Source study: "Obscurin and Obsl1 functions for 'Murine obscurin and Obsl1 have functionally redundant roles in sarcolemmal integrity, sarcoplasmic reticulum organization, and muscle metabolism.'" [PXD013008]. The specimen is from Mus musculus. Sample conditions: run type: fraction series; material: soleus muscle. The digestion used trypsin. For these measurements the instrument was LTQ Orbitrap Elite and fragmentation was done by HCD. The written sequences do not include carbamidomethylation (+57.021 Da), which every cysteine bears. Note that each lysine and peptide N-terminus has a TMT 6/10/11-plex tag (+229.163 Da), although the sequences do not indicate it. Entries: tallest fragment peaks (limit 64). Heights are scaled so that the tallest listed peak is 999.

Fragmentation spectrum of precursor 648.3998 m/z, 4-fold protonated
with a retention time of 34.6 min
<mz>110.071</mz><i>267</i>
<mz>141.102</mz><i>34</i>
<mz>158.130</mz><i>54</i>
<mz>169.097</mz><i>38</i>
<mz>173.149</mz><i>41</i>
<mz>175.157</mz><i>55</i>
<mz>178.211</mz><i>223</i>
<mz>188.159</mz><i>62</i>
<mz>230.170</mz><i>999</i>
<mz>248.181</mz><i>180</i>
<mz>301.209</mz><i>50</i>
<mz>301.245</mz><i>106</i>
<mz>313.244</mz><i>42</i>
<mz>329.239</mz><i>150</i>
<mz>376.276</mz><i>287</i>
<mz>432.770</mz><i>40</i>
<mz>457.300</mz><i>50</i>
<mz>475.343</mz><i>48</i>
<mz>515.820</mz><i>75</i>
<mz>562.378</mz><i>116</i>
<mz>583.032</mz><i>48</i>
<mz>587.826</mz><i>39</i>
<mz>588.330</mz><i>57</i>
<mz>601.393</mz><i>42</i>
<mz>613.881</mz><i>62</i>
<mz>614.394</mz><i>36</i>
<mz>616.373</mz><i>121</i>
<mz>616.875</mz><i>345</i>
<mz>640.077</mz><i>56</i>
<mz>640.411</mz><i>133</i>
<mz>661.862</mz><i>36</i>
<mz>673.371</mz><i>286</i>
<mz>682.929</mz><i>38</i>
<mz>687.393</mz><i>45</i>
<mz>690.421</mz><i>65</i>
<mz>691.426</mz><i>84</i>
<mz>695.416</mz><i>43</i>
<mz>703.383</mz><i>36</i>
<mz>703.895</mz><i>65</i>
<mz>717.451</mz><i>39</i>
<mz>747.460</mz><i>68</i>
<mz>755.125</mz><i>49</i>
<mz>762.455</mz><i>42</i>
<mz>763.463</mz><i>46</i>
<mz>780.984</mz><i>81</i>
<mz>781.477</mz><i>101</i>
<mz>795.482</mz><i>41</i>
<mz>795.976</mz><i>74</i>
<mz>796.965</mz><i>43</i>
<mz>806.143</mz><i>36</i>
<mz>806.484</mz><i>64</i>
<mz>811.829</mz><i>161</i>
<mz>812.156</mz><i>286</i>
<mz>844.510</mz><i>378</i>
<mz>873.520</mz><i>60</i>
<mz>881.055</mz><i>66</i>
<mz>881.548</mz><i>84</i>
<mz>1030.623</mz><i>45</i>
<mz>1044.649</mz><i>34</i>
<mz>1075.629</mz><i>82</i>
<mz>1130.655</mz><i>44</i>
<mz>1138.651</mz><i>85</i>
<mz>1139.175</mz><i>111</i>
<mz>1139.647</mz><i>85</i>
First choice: VQTDKPVYKPGQSVK (confidence 99%)
Mass error: +1.4 ppm; Explained intensity: 45%; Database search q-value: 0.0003; Termini: one end was not made by the enzyme; Order not fixed by the main ion series: T3-D4, P6-V7, G11-Q12
Marked peaks:
| m/z | ion |
|---|---|
| 376.276 | y1 |
| 475.343 | y2 |
| 562.378 | y3 |
| 747.460 | y5 |
| 844.510 | y6 |
| 601.393 | y7++ |
| 682.929 | y8++ |
| 780.984 | y10++ |
| 640.077 | y11+++ |
| 329.239 | b1 |
| 457.300 | b2 |
| 673.371 | b4 |
| 1030.623 | b5 |
| 515.820 | b5++ |
| 613.881 | b7++ |
| 695.416 | b8++ |
| 583.032 | b9+++ |
| 301.245 | a1 |
| 717.451 | int. KPVY |
| 230.170 | cleaved tag |